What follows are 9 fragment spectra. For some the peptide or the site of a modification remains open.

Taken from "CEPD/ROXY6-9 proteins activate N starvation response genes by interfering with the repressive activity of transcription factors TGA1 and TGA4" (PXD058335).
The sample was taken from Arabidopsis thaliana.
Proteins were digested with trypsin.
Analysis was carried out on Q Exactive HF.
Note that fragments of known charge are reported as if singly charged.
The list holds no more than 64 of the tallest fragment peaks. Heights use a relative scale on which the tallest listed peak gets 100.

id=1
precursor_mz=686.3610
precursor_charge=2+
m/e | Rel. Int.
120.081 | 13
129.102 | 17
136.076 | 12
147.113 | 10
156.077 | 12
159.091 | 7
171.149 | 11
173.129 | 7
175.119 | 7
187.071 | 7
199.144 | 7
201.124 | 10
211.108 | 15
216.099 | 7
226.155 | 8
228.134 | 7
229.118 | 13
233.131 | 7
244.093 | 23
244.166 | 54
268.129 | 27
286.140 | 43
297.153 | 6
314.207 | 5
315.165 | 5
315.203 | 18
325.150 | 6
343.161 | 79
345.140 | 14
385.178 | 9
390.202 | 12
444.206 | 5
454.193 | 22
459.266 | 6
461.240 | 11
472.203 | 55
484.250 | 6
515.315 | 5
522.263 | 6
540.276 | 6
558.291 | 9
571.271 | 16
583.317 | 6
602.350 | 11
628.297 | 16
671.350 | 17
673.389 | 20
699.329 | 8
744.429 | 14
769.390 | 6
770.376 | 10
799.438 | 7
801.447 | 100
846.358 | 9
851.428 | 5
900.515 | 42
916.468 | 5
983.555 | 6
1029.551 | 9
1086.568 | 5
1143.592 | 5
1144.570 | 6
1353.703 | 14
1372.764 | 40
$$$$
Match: (fo)-VTGGEVGAASSLAPK
Confidence in the match: probable, 85%
Fragment ions: y1 at 147.113, y2 at 244.166, y3 at 315.203, y5 at 515.315, y6 at 602.350, y7 at 673.389, y8 at 744.429, y9 at 801.447, y10 at 900.515, y11 at 1029.551, y13 at 1143.592, b2 at 229.118, b3 at 286.140, b4 at 343.161, b5 at 472.203, b6 at 571.271, b7 at 628.297, b8 at 699.329, y1-H2O at 129.102, y2-H2O at 226.155, b2-H2O at 211.108, b3-H2O at 268.129, b4-H2O at 325.150, b5-H2O at 454.193, a2 at 201.124, a4 at 315.165, a5 at 444.206, internal GE at 187.071, internal TGG at 216.099, internal VGA at 228.134, internal GGE at 244.093, internal TGGE at 345.140

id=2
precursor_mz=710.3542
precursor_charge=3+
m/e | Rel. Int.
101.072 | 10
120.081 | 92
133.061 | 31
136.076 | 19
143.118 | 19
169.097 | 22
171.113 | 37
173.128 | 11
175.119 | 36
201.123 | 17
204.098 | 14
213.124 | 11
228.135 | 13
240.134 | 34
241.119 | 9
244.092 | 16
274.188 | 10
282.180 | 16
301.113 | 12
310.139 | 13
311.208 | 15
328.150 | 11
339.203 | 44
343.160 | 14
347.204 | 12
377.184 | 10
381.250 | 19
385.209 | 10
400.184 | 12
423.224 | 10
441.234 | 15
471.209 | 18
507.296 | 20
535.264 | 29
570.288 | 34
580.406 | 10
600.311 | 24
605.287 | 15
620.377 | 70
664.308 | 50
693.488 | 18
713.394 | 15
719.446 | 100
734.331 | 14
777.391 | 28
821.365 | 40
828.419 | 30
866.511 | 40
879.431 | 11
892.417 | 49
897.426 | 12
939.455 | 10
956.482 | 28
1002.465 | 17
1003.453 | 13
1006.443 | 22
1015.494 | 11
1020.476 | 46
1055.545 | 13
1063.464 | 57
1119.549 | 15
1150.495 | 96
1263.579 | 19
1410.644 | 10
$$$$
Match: VAVDGQPE(me)SIVQDIENM(ox)VR
Confidence in the match: probable, 85%
Fragment ions: y1 at 175.119, y2 at 274.188, y4 at 535.264, y5 at 664.308, y6 at 777.391, y7 at 892.417, y8 at 1020.476, y9 at 1119.549, y18²⁺ at 1015.494, b2 at 171.113, b4 at 385.209, b6 at 570.288, b9 at 897.426, y5-CH4SO at 600.311, y6-CH4SO at 713.394, y7-CH4SO at 828.419, y8-CH4SO at 956.482, y8-H2O at 1002.465, y8-NH3 at 1003.453, y9-CH4SO at 1055.545, a2 at 143.118, internal DGQ at 301.113, internal PE(me)S-H2O at 310.139, internal PE(me)S at 328.150, internal VQD at 343.160, internal VDGQ at 400.184, internal PE(me)SI at 441.234, imm. Q at 101.072

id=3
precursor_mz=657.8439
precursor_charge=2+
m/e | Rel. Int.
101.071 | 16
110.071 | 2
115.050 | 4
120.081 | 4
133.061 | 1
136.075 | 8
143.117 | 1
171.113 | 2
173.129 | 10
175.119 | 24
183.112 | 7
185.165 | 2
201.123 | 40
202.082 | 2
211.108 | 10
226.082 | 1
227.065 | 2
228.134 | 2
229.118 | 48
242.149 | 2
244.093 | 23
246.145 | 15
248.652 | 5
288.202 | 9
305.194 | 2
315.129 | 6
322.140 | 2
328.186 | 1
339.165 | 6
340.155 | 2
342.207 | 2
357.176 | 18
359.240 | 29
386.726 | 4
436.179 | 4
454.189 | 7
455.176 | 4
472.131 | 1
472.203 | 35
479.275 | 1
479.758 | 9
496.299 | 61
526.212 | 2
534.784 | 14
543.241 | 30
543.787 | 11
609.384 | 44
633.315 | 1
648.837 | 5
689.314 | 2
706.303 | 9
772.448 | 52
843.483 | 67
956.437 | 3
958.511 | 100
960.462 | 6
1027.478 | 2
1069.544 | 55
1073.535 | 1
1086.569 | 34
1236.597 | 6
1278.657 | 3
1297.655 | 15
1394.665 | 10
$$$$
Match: (fo)-SIQDAYIHAIR
Confidence in the match: uncertain, 50%
Also possible: S(fo)IQDAYIHAIR, uncertain, 40%
Fragment ions (best match): y1 at 175.119, y2 at 288.202, y3 at 359.240, y4 at 496.299, y5 at 609.384, y5²⁺ at 305.194, y6 at 772.448, y6²⁺ at 386.726, y7 at 843.483, y8 at 958.511, y8²⁺ at 479.758, y9 at 1086.569, y9²⁺ at 543.787, b2 at 229.118, b3 at 357.176, b4 at 472.203, b5 at 543.241, b6 at 706.303, b9 at 1027.478, y4-NH3 at 479.275, y9-NH3 at 1069.544, y9-H2O²⁺ at 534.784, b2-H2O at 211.108, b3-H2O at 339.165, b4-H2O at 454.189, b4-NH3 at 455.176, b5-NH3 at 526.212, a2 at 201.123, p-H2O²⁺ at 648.837, internal IQ at 242.149, internal QD at 244.093, internal QDA at 315.129, imm. Q at 101.071, imm. H at 110.071, imm. Y at 136.075

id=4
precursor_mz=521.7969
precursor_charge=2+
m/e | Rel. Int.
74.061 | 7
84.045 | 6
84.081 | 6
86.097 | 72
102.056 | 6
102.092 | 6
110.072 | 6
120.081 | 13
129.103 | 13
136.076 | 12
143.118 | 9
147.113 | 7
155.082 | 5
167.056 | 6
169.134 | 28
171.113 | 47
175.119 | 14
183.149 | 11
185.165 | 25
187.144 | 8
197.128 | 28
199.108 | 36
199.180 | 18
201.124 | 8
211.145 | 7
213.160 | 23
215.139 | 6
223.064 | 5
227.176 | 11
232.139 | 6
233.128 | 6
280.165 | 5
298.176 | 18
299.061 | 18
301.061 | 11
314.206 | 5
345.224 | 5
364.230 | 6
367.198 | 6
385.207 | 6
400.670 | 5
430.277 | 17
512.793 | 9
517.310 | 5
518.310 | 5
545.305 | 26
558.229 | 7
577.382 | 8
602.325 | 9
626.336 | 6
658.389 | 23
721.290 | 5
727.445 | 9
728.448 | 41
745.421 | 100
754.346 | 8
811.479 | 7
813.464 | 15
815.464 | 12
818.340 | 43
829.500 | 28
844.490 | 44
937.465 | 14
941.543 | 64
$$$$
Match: TPVDIE(me)AKR
Confidence in the match: favoured, 75%
Also possible: TPVVTINGNK, outside chance, 10%
Fragment ions (best match): y1 at 175.119, y4 at 517.310, y6 at 745.421, y7 at 844.490, y8 at 941.543, b2 at 199.108, b3 at 298.176, b3-H2O at 280.165, a1 at 74.061, a2 at 171.113, p-H2O²⁺ at 512.793, internal PV-CO at 169.134, internal PV at 197.128, imm. K-NH3 at 84.081, imm. L/I at 86.097

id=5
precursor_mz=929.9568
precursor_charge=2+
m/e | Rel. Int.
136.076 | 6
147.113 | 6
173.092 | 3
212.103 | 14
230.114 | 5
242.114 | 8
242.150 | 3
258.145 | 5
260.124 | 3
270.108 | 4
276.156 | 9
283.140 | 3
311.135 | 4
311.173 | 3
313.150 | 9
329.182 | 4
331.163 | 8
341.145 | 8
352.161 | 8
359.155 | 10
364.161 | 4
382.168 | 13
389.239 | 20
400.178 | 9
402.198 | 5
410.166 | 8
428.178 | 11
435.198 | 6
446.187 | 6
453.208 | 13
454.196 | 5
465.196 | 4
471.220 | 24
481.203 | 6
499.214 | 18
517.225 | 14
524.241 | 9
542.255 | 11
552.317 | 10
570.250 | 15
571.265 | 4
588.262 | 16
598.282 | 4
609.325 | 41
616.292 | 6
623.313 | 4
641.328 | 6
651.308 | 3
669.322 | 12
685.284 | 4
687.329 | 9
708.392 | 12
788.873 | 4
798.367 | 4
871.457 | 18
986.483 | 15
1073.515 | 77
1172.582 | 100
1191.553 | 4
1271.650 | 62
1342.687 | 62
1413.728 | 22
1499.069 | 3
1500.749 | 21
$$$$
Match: ASAT(fo)SAAVVSDYVGYLEK
Confidence in the match: probable, 85%
Fragment ions: y1 at 147.113, y2 at 276.156, y3 at 389.239, y5 at 609.325, y6 at 708.392, y7 at 871.457, y8 at 986.483, y9 at 1073.515, y10 at 1172.582, y11 at 1271.650, y12 at 1342.687, y13 at 1413.728, y14 at 1500.749, b3 at 230.114, b4 at 359.155, b5 at 446.187, b6 at 517.225, b7 at 588.262, b8 at 687.329, y2-H2O at 258.145, b3-H2O at 212.103, b4-H2O at 341.145, b5-H2O at 428.178, b6-H2O at 499.214, b7-H2O at 570.250, b8-H2O at 669.322, a4 at 331.163, internal AAV at 242.150, internal SAAV at 329.182, internal VSDY at 465.196, imm. Y at 136.076

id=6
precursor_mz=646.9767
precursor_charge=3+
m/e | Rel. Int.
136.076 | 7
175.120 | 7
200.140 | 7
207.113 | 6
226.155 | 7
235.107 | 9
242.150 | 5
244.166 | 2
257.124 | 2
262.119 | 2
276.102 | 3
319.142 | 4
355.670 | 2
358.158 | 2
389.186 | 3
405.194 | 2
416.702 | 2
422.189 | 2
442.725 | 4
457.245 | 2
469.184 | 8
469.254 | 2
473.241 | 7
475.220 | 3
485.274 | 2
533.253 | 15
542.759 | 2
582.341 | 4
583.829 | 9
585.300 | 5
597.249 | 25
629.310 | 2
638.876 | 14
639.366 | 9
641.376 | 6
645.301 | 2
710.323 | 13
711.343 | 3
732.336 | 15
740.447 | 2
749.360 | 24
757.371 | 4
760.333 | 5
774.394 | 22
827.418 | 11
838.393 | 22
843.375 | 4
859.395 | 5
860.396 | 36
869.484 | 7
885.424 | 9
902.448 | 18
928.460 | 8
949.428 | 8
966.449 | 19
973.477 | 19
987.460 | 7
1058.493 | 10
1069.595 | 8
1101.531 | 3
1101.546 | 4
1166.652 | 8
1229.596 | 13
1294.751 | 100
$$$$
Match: AKEQQM(ox)QIQQLQM(diox)MR
Confidence in the match: uncertain, 45%
Also possible: AKEQQM(ox)QIQQLQMM(diox)R, uncertain, 45%
Fragment ions (best match): y1 at 175.120, y4 at 597.249, y5²⁺ at 355.670, y6 at 838.393, y7 at 966.449, b2 at 200.140, b4 at 457.245, b5 at 585.300, b6 at 732.336, b7 at 860.396, b8 at 973.477, b9 at 1101.531, b10 at 1229.596, y7-NH3 at 949.428, y7-NH3²⁺ at 475.220, b6-NH3²⁺ at 358.158, b7-NH3 at 843.375, b7-NH3²⁺ at 422.189, b9-NH3²⁺ at 542.759, internal M(ox)QI at 389.186

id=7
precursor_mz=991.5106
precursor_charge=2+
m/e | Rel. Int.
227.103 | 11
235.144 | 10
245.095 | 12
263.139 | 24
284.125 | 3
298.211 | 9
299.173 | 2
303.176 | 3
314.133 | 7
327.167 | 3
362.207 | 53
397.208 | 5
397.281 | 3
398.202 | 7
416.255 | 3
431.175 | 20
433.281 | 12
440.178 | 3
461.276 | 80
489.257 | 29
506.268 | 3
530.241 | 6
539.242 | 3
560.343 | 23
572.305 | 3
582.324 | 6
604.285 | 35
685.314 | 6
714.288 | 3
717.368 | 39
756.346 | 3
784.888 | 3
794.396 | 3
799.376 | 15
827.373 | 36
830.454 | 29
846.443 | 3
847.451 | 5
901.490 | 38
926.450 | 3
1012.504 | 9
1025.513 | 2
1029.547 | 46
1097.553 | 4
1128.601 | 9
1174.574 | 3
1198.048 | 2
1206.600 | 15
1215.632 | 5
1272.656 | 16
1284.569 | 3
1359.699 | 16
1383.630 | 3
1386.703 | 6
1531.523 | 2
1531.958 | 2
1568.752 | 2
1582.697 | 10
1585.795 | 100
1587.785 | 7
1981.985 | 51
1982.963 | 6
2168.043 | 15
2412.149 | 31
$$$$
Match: PEGLPESGSVQAILDWQR
Confidence in the match: secure, 99%
Fragment ions: y2 at 303.176, y3 at 489.257, y4 at 604.285, y5 at 717.368, y6 at 830.454, y7 at 901.490, y8 at 1029.547, y9 at 1128.601, y10 at 1215.632, y11 at 1272.656, y12 at 1359.699, y14 at 1585.795, b2 at 227.103, b3 at 284.125, b4 at 397.208, y8-NH3 at 1012.504, y14-NH3 at 1568.752, y14-NH3²⁺ at 784.888, p at 1981.985, internal AIL at 298.211, internal VQA at 299.173, internal PES at 314.133

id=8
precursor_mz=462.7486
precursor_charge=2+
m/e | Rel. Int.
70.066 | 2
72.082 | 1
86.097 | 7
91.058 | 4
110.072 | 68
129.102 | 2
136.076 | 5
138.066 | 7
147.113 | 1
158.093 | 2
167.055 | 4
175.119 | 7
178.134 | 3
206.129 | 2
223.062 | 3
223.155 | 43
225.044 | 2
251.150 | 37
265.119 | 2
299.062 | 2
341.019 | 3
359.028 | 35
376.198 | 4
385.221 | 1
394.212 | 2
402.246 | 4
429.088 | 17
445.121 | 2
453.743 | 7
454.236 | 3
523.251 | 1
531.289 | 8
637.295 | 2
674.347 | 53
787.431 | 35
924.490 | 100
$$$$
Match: HLE(me)ENLR
Confidence in the match: probable, 90%
Fragment ions: y1 at 175.119, y3 at 402.246, y4 at 531.289, y5 at 674.347, y6 at 787.431, b2 at 251.150, b3 at 394.212, b4 at 523.251, b5 at 637.295, y1-NH3 at 158.093, y3-NH3 at 385.221, b3-H2O at 376.198, a2 at 223.155, p-H2O²⁺ at 453.743, p-NH3²⁺ at 454.236, p at 924.490, imm. L/I at 86.097, imm. H at 110.072

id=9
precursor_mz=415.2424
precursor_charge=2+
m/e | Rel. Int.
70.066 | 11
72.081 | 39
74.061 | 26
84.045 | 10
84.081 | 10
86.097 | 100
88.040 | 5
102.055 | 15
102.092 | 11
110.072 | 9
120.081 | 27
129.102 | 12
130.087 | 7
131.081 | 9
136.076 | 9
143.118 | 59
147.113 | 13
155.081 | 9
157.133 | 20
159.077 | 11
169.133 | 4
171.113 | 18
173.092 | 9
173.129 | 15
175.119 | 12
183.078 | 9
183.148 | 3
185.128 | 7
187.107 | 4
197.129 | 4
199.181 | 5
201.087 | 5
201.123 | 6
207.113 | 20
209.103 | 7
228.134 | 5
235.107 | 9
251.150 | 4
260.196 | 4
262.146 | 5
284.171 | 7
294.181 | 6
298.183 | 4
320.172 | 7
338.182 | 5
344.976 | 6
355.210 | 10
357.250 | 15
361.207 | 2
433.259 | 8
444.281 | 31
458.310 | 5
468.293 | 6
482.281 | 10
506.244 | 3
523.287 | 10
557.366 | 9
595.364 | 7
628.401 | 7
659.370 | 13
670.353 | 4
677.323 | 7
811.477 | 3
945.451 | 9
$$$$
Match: EAALSPLK at M+1
Confidence in the match: probable, 90%
Fragment ions: y1 at 147.113, y2 at 260.196, y3 at 357.250, y4 at 444.281, y5 at 557.366, y6 at 628.401, b2 at 201.087, y1-H2O at 129.102, y1-NH3 at 130.087, b2-H2O at 183.078, a1 at 102.055, a2 at 173.092, imm. P at 70.066, imm. E-H2O at 84.045, imm. K-NH3 at 84.081, imm. L/I at 86.097